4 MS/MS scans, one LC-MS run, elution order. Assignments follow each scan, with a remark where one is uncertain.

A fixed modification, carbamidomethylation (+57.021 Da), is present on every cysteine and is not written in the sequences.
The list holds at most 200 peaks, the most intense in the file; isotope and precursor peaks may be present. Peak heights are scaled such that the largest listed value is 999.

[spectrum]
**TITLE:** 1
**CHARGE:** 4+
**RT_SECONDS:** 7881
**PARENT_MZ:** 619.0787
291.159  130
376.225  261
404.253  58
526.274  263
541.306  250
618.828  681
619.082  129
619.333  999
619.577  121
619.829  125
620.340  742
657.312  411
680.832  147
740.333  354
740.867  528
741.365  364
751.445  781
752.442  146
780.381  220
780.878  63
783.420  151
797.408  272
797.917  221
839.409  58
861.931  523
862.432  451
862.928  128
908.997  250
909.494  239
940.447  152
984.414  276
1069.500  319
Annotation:
| m/z | ion |
|---|---|
| 376.225 | y7++ |
| 404.253 | y4 |
| 526.274 | b5 |
| 541.306 | y5 |
| 619.082 | precursor++++ |
| 657.312 | b6 |
| 740.867 | b13++ |
| 741.365 | b13++ M+1 |
| 751.445 | y7 |
| 752.442 | y7 M+1 |
| 797.408 | b14++ |
| 861.931 | b15++ |
| 862.432 | b15++ M+1 |
| 862.928 | b15++ M+2 |
| 908.997 | y16++ |
| 909.494 | y16++ M+1 |
| 984.414 | b9 |
Proposed sequence: ANRPSMPDDLRVQIEPLHASVK [high]
Calculated monoisotopic mass: 2472.2907 Da
Error: -2.0 ppm
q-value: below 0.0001
Order not fixed by the main ion series: A1-S5, P7-D9, L10-Q13, P16-L17, A19-K22

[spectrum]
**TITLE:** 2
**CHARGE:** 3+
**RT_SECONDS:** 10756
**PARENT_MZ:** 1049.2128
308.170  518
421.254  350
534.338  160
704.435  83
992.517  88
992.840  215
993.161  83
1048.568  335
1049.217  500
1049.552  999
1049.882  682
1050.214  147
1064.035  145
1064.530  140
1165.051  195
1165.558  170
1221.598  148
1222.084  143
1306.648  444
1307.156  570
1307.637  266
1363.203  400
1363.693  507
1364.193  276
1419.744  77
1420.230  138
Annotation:
| m/z | ion |
|---|---|
| 308.170 | b3 |
| 421.254 | b4 |
| 534.338 | b5 |
| 704.435 | b7 |
| 1049.217 | precursor+++ |
| 1049.552 | precursor+++ M+1 |
| 1049.882 | precursor+++ M+2 |
| 1050.214 | precursor+++ M+3 |
| 1064.035 | y20++ |
| 1064.530 | y20++ M+1 |
| 1165.051 | y22++ |
| 1165.558 | y22++ M+1 |
| 1221.598 | y23++ |
| 1306.648 | y25++ |
| 1307.156 | y25++ M+1 |
| 1363.203 | y26++ |
| 1363.693 | y26++ M+1 |
| 1364.193 | y26++ M+2 |
| 1419.744 | y27++ |
Proposed sequence: AVHILGLLSDGGVHSHQDHLVAMAELAAQR [very low]; AVHLLGLLSDGGVHSHQDHIVAMAELAAQR [very low]

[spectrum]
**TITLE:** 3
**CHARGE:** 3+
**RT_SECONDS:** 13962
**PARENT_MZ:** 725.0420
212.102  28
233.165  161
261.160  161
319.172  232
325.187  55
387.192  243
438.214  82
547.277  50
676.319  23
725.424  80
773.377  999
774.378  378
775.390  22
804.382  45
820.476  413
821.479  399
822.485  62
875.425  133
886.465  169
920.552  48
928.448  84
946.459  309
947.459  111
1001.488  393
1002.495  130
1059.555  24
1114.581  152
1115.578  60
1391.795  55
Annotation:
| m/z | ion |
|---|---|
| 212.102 | b3-H2O |
| 319.172 | y3 |
| 387.192 | y7++ |
| 547.277 | y5 |
| 676.319 | y6 |
| 773.377 | y7 |
| 774.378 | y7 M+1 |
| 804.382 | b8 |
| 875.425 | b9 |
| 886.465 | y8 |
| 928.448 | b10-H2O |
| 946.459 | b10 |
| 947.459 | b10 M+1 |
| 1001.488 | y9 |
| 1002.495 | y9 M+1 |
| 1059.555 | b11 |
| 1114.581 | y10 |
| 1115.578 | y10 M+1 |
Proposed sequence: TGAQVFEAAAIIDLPELDGSR [very high]
Calculated monoisotopic mass: 2172.1063 Da
Error: -1.0 ppm
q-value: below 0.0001
Order not fixed by the main ion series: T1-A8, L17-D18, G19-R21

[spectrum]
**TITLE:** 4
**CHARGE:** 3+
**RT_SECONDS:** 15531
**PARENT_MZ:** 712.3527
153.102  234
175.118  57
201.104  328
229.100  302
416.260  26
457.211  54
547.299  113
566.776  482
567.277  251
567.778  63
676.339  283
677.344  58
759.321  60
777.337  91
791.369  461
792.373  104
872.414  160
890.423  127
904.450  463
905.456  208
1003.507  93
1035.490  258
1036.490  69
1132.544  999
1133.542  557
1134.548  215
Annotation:
| m/z | ion |
|---|---|
| 175.118 | y1 |
| 201.104 | internal-PM-CO |
| 229.100 | internal-PM |
| 416.260 | y3 |
| 457.211 | internal-PMLD |
| 547.299 | y4 |
| 566.776 | y9++ |
| 567.277 | y9++ M+1 |
| 567.778 | y9++ M+2 |
| 676.339 | y5 |
| 677.344 | y5 M+1 |
| 759.321 | b8-H2O |
| 777.337 | b8 |
| 791.369 | y6 |
| 792.373 | y6 M+1 |
| 872.414 | b9-H2O |
| 890.423 | b9 |
| 904.450 | y7 |
| 905.456 | y7 M+1 |
| 1003.507 | b10 |
| 1035.490 | y8 |
| 1036.490 | y8 M+1 |
| 1132.544 | y9 |
| 1133.542 | y9 M+1 |
| 1134.548 | y9 M+2 |
Proposed sequence: FGLEGGESLIPMLDEMIQR [very high]
Calculated monoisotopic mass: 2134.0439 Da
Error: -3.6 ppm
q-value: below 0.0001
Order not fixed by the main ion series: F1-S8, I17-Q18

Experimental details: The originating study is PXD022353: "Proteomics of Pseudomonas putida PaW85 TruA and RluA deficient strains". Organism of origin: Pseudomonas putida KT2440. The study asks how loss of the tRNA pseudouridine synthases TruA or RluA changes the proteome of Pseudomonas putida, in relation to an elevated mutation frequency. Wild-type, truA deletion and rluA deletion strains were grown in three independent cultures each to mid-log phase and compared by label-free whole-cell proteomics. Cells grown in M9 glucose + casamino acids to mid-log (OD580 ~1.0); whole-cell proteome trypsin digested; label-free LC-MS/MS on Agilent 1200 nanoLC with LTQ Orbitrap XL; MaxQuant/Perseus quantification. Sample conditions: strain: PaW85 (KT2440 isogenic); material: whole cells; genotype: rluA deletion; medium: M9 glucose + casamino acids; time: mid-log phase. Digestion of the proteins employed trypsin. Instrument of acquisition: LTQ Orbitrap XL.